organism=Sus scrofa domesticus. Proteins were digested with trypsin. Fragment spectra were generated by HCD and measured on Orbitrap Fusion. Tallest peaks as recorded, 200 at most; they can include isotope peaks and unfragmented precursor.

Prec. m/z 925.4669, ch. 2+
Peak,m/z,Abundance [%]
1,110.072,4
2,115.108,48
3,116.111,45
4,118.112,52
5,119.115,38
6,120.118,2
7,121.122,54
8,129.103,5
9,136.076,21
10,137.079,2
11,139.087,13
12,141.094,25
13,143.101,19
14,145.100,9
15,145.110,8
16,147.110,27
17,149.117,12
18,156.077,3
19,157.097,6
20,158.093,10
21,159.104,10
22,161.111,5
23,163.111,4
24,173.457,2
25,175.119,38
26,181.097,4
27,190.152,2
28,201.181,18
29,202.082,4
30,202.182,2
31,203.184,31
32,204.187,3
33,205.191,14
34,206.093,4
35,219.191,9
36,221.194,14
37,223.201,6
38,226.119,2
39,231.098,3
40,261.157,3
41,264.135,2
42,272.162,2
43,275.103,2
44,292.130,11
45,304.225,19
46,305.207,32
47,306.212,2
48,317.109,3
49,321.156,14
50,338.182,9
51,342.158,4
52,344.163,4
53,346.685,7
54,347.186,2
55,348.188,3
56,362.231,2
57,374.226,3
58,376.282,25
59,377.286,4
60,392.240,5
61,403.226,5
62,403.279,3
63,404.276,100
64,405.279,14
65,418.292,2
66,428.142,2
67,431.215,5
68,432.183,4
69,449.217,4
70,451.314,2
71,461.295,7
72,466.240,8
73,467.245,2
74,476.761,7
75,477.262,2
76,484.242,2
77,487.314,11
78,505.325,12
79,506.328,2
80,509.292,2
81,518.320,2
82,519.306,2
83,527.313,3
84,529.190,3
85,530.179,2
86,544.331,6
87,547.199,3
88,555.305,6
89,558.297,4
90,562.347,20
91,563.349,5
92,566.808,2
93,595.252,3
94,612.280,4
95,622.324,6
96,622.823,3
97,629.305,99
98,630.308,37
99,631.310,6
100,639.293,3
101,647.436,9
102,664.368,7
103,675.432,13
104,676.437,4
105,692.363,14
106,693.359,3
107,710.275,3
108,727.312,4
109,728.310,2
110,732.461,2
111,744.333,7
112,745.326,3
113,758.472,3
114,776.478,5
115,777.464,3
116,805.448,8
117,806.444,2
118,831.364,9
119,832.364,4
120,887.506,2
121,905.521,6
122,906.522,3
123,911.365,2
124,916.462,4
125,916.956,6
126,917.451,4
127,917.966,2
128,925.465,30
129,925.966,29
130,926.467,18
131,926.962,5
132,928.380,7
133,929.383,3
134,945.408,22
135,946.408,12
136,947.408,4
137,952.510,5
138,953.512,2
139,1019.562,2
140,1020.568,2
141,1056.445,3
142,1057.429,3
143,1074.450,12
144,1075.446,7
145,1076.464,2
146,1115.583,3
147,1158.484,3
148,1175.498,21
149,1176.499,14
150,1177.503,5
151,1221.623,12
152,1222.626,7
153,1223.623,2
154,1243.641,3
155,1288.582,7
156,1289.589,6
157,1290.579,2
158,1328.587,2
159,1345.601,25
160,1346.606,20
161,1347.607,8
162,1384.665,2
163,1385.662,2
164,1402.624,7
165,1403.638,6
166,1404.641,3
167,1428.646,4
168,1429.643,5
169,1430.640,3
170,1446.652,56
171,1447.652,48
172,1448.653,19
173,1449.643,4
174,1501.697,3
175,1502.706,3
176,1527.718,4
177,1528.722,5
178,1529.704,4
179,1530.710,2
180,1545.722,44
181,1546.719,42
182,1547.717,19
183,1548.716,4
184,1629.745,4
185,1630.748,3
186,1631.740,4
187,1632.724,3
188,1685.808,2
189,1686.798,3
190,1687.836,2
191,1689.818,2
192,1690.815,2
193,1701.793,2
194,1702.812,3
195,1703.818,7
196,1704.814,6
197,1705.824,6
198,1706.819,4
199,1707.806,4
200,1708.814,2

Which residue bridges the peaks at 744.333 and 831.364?
Difference 87.031, in line with serine (S) (residue mass 87.032).

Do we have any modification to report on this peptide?
Yes. The peptide carries the following: an iTRAQ 8-plex tag on the N-terminus.

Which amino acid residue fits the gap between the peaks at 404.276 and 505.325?
The spacing comes out at 101.049. That corresponds to threonine (T), residue mass 101.048.

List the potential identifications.
[iTRAQ8plex]-VTGLTENSDYQYR (secure, 99%)

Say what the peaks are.
b1+ 404.28
y4+ 629.31
y12+ 1446.65
tag reporter 121.12
tag reporter 118.11
y12+ isotope 1447.65
tag reporter 115.11
tag reporter 116.11
tag reporter 119.12
y1+ 175.12
y4+ isotope 630.31
prec++ 925.47
prec++ isotope 925.97
a1+ 376.28
y11+ 1345.60
y7+ 945.41
Y immonium 136.08
y9+ 1175.50
b3+ 562.35
y11+ isotope 1346.61
y12+ 2nd isotope 1448.65
prec++ 2nd isotope 926.47
y2-NH3+ 321.16
b1+ isotope 405.28
y9+ isotope 1176.50
b4+ 675.43
y7+ isotope 946.41
b2+ 505.33
y8+ 1074.45
b9+ 1221.62
int YQ 292.13
b2-H2O+ 487.31
y1-NH3+ 158.09
a4+ 647.44
y2+ 338.18
y6+ 831.36
y11+ 2nd isotope 1347.61
y3+ 466.24
y7-NH3+ 928.38
y10+ 1288.58
y5+ 744.33
b9+ isotope 1222.63
y8+ isotope 1075.45
b3-H2O+ 544.33
y10+ isotope 1289.59
y4+ 2nd isotope 631.31
prec-NH3++ 916.96
b6+ 905.52
y9+ 2nd isotope 1177.50
y12-NH3+ 1429.64
b5+ 776.48
prec++ 3rd isotope 926.96
b3+ isotope 563.35
int NS 202.08
y3-NH3+ 449.22
y4-NH3+ 612.28
y12-H2O+ 1428.65
y6+ isotope 832.36
b4+ isotope 676.44
a1+ isotope 377.29
y7+ 2nd isotope 947.41
y5-NH3+ 727.31
prec-H2O++ 916.46
prec-NH3++ isotope 917.45
int NSD 317.11
y7-NH3+ isotope 929.38
y12-NH3+ isotope 1430.64
y8-H2O+ 1056.45
int TE 231.10
b6+ isotope 906.52
y9-NH3+ 1158.48
y8-NH3+ 1057.43
b5-H2O+ 758.47
b10+ isotope 1385.66
b6-H2O+ 887.51
int TGL 272.16
y3+ isotope 467.25
int YQ-CO 264.14
b7+ isotope 1020.57
b9+ 2nd isotope 1223.62
b7+ 1019.56
b10+ 1384.67
b2+ isotope 506.33
y5-NH3+ isotope 728.31
y11-NH3+ 1328.59
tag reporter 120.12
Y immonium isotope 137.08

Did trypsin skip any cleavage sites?
None were missed.

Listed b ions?
b1, b2, b3, b4, b5, b6, b7, b9 and b10.